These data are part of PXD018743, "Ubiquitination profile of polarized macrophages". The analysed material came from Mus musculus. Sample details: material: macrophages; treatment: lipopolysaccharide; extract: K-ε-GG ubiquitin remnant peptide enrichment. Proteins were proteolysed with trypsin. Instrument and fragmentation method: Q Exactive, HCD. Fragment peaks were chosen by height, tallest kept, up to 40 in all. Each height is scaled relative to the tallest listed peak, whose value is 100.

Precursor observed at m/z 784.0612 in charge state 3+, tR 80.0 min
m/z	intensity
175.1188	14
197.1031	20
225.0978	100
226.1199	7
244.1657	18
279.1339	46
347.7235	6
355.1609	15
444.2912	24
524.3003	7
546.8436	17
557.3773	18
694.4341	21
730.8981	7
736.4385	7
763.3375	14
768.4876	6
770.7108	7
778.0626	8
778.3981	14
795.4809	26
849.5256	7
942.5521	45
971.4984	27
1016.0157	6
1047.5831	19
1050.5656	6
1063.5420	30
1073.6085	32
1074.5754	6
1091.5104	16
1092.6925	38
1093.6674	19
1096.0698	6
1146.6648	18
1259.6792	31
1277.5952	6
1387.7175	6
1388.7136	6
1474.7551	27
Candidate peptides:
1. HSPSPQEISQWMFTHIAVVR (0.99)
Theoretical neutral mass: 2349.1688 Da; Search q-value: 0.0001; Order not shown by the fragments: H1-S2, P3-S4, P5-E7, A17-V19
Assigned peaks: 175.1188 [y1], 444.2912 [y4], 557.3773 [y5], 694.4341 [y6], 347.7235 [y6 2+], 795.4809 [y7], 942.5521 [y8], 1073.6085 [y9], 1259.6792 [y10], 1387.7175 [y11], 1474.7551 [y12], 971.4984 [y16 2+], 1063.5420 [y18 2+], 225.0978 [b2], 763.3375 [b7], 1091.5104 [b10], 1277.5952 [b11], 197.1031 [a2], 778.0626 [prec-H2O 3+], 778.3981 [prec-NH3 3+], 226.1199 [int PQ], 355.1609 [int PQE], 1388.7136 [y11 M+1]